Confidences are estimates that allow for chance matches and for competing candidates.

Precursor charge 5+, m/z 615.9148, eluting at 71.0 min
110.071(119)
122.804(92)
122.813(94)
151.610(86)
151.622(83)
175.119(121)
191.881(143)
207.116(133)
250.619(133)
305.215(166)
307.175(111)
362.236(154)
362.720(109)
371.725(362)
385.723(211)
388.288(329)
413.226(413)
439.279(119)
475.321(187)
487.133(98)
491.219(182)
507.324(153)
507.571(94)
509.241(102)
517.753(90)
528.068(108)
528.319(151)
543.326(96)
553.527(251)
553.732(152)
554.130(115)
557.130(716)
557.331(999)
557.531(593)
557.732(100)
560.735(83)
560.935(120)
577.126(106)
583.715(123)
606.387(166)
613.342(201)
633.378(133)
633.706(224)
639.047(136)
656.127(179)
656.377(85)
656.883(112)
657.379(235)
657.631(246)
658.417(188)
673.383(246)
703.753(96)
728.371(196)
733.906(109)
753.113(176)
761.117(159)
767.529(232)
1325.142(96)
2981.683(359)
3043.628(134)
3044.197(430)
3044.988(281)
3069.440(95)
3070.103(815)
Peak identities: 175.119: y1 +R, 413.226: y3 +HT, 207.116: y3(2+), 613.342: y5 +SI, 307.175: y5(2+), 728.371: y6 +D, 362.236: b1 +[+304.2071]-G, 475.321: b2 +L, 673.383: b4-H3PO4, 658.417: b7-H3PO4(2+), 110.071: Imm-H, 305.215: whole tag
Top hit: [+304.2071]-GLES[+79.9663]PLK[+304.2071]K[+304.2071]S[+79.9663]PS[+79.9663]ADSIHTR
How sure: 0.85
Alternative assignments: -
Elemental formula: C106[13C]21H217N28[15N]6O46P3
Theoretical neutral mass: 3074.5426 Da
Precursor mass error: -1.6 ppm
Intensity explained: 17%
Cleavages seen: 6 of 17
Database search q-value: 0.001

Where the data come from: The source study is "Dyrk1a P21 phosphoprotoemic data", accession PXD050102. The material is from Mus musculus. Sample details: material: whole brain; time: postnatal day 21; extract: phosphopeptide immunoaffinity enrichment. The proteins were cleaved with trypsin. The measurements used Orbitrap Fusion as the mass spectrometer and HCD for fragmentation.